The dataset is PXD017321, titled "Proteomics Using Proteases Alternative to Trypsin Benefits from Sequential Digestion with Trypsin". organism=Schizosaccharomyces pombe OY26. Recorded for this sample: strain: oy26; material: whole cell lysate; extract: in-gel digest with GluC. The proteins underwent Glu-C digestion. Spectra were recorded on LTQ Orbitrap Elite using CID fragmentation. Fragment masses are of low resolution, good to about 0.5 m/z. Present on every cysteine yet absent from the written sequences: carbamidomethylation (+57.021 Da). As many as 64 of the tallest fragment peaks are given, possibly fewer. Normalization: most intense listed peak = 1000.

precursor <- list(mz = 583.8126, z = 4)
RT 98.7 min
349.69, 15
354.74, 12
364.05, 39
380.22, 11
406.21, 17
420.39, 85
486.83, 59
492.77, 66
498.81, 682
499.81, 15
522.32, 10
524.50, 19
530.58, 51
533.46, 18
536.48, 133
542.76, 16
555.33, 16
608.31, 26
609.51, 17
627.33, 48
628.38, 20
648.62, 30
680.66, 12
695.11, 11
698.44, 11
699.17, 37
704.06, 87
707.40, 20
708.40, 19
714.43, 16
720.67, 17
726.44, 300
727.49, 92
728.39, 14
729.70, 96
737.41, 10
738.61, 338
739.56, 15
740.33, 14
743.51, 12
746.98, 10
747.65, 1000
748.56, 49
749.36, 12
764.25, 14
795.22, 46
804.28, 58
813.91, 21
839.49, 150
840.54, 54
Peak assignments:
y6	608.31
y12^2+	648.62
y13^2+	699.17
y14^2+	747.65
y14^3+	498.81
y15^3+	536.48
b6	627.33
b7	726.44
b8	839.49
b8^2+	420.39
y14-H2O^2+	738.61
b7 iso1	727.49
b8 iso1	840.54
Likeliest peptide: IHAASFVLPTFARDVVDKATSS (confidence 99%)
Modifications: none | Elemental formula: C105H166N28O32 | Intensity explained: 76% | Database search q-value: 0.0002 | Protein match: Spermidine synthase (SPBC12C2.07c, Q09741) | Protein's organism: Schizosaccharomyces pombe | Observed mass: 2331.221 Da